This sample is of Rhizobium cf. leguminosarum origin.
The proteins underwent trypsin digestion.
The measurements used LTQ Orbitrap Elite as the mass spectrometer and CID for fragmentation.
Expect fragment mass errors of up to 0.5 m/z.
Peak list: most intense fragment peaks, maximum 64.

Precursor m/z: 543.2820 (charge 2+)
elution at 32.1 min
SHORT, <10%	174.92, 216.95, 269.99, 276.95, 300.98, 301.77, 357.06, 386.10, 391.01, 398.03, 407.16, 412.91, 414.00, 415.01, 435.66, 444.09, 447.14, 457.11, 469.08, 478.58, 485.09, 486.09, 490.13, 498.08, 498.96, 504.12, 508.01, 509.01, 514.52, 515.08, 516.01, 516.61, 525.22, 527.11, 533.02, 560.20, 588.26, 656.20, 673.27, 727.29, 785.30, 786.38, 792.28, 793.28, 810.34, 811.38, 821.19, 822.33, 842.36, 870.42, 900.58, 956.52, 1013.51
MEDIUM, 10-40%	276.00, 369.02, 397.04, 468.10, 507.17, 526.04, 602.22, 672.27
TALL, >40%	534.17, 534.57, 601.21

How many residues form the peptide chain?
Residues: 10.

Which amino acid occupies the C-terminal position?
The residue is arginine (R).

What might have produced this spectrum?
QGDIAPLDTR, probability 0.99

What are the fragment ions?
- 276.00: y2
- 300.98: b3
- 386.10: a4
- 391.01: y3
- 397.04: b4-17
- 398.03: b4-17 isotope
- 414.00: b4
- 415.01: b4 isotope
- 457.11: a5
- 468.10: b5-17
- 469.08: b5-17 isotope
- 485.09: b5
- 504.12: y4
- 534.17: parent-18(2+)
- 601.21: y5
- 602.22: y5 isotope
- 672.27: y6
- 673.27: y6 isotope
- 785.30: y7
- 786.38: y7 isotope
- 792.28: b8-18
- 810.34: b8
- 811.38: b8 isotope

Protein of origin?
histidine kinase (A4A59_27535, A0A154ICY2, Rhizobium leguminosarum), residues 417 to 426 (not unique: other genes encoding it, 20).

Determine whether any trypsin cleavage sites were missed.
Zero missed sites.

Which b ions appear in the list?
b3, b4, b5 and b8.

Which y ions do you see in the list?
y2, y3, y4, y5, y6 and y7.